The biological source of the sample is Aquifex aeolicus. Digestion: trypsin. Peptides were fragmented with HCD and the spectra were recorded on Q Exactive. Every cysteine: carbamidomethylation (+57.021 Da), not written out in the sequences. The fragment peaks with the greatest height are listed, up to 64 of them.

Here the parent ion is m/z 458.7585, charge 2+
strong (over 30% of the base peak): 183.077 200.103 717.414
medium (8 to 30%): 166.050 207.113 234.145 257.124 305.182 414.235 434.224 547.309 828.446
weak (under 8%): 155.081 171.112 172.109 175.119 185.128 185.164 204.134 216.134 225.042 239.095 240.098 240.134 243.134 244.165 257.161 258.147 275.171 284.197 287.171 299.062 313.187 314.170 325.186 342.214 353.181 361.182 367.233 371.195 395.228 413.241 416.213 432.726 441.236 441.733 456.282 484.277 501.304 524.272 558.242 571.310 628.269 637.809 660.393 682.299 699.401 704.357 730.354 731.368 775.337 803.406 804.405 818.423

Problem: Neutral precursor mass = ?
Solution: It is 915.502 Da, since (m/z − 1.00728) × 2 gives that value.

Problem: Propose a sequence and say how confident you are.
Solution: AQGLIEASK
Estimated confidence: 99%

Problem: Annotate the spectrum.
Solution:
int(GL): 171.112
a2: 172.109
b2-NH3: 183.077
b2: 200.103
y2-H2O: 216.134
y2: 234.145
b3-NH3: 240.098
int(IE): 243.134
b3: 257.124
int(GLI): 284.197
y3-H2O: 287.171
y3: 305.182
int(IEA): 314.170
b4-NH3: 353.181
int(GLIE): 413.241
y8-H2O++: 414.235
y4-H2O: 416.213
y4: 434.224
y5: 547.309
y6: 660.393
y7-H2O: 699.401
y7: 717.414
y8-NH3: 828.446